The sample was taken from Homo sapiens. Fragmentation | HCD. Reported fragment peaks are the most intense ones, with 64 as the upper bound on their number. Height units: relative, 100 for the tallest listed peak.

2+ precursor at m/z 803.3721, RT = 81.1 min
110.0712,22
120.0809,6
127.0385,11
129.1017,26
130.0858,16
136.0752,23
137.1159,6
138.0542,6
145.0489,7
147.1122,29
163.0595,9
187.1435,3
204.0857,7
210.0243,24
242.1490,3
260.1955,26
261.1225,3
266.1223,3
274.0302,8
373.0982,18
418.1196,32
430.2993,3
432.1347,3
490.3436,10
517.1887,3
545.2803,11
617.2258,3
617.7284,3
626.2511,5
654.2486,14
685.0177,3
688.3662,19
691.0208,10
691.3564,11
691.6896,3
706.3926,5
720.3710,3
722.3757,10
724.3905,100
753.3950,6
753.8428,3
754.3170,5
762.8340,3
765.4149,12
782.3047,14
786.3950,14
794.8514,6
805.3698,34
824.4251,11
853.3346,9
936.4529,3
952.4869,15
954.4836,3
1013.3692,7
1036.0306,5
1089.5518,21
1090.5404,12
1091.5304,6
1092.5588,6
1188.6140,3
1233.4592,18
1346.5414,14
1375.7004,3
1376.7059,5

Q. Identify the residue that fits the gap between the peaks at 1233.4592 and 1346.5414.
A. gap=113.0822; residue=leucine or isoleucine (L/I); residue mass=113.0841

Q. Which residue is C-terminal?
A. K = lysine.

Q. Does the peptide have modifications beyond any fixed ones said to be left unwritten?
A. Yes. Modification(s): carbamylation on the N-terminus, deamidation on N1, carbamidomethylation on C3 and carbamidomethylation on C8.

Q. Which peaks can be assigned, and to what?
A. y1 (147.11); y2 (260.20); y4 (430.30); y6 (753.40); y7 (824.43); y8 (952.49); y9 (1089.55); y9²⁺ (545.28); y10 (1188.61); b8 (1013.37); b10 (1233.46); b11 (1346.54); y1-H2O (129.10); y1-NH3 (130.09); prec-NH3²⁺ (794.85); imm H (110.07); imm Y (136.08)

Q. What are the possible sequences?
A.
#1 (carb)-N(deam)VC(cam)VHQAC(cam)YGILK	fairly confident

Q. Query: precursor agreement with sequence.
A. Calculated m/z 803.3792 implies an error of -8.9 ppm.

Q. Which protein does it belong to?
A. E3 ubiquitin-protein ligase Jade-2 (JADE2, Q9NQC1), residues 223 to 235; number of other genes with the same peptide: 1.

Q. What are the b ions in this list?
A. b8, b10 and b11.

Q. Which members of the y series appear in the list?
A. y1, y2, y4, y6, y7, y8, y9 and y10.